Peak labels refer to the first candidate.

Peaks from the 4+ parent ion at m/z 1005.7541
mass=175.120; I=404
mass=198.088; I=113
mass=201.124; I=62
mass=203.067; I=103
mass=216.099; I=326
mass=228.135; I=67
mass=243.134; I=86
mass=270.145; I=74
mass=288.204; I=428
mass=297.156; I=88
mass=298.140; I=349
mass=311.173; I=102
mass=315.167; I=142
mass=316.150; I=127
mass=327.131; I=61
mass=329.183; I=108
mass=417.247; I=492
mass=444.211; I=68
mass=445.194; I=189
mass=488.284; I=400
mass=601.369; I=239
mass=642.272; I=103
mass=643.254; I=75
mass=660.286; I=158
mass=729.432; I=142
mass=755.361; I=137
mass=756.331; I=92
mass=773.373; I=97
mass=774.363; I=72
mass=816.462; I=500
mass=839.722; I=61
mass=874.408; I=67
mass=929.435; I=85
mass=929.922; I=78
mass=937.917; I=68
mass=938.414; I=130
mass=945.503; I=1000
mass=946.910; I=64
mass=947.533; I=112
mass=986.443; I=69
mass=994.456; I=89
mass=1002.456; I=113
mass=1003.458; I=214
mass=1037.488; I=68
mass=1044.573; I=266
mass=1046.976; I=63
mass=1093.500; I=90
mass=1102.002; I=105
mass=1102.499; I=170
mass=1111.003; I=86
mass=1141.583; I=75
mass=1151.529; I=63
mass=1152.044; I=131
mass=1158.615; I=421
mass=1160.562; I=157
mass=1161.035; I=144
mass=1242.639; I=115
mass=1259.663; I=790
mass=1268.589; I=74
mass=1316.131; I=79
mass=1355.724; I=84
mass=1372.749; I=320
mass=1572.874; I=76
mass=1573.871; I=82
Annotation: [(175.120, "y1+"), (288.204, "y2+"), (417.247, "y3+"), (488.284, "y4+"), (601.369, "y5+"), (729.432, "y6+"), (816.462, "y7+"), (945.503, "y8+"), (1044.573, "y9+"), (1158.615, "y10+"), (1259.663, "y11+"), (1372.749, "y12+"), (1572.874, "y14+"), (203.067, "b2+"), (316.150, "b3+"), (445.194, "b4+"), (660.286, "b6+"), (773.373, "b7+"), (1003.458, "b9+"), (946.910, "b17++"), (1046.976, "b19++"), (1111.003, "b20++"), (1141.583, "y10-NH3+"), (1242.639, "y11-NH3+"), (1355.724, "y12-NH3+"), (298.140, "b3-H2O+"), (642.272, "b6-H2O+"), (643.254, "b6-NH3+"), (755.361, "b7-H2O+"), (986.443, "b9-NH3+"), (937.917, "b17-H2O++"), (994.456, "b18-H2O++"), (1102.002, "b20-H2O++"), (1151.529, "b21-H2O++"), (198.088, "internal-NT-H2O"), (201.124, "internal-SL"), (216.099, "internal-NT"), (228.135, "internal-QV"), (243.134, "internal-LE"), (297.156, "internal-SQV-H2O"), (311.173, "internal-NTL-H2O"), (315.167, "internal-SQV"), (329.183, "internal-NTL"), (444.211, "internal-SLEN"), (938.414, "b17-H2O++ iso1"), (1102.499, "b20-H2O++ iso1"), (1573.871, "y14+ iso1")]
First choice: DSLENTLTESEAHYSSQLSQVQSLITNVESQLAEIR [0.99]
Calculated mass: 4018.9607 Da
Mass error: +6.6 ppm
Intensity explained: 86%
Backbone bonds with an ion: 22 of 35
Protein's organism: Homo sapiens
Residues the ladder does not order: D1-S2, N5-T6, T8-E9, S10-Q17, L18-S19, V21-Q22, S23-L24

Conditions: Sample source (organism): Homo sapiens. For digestion, trypsin was used. Fragmentation | HCD.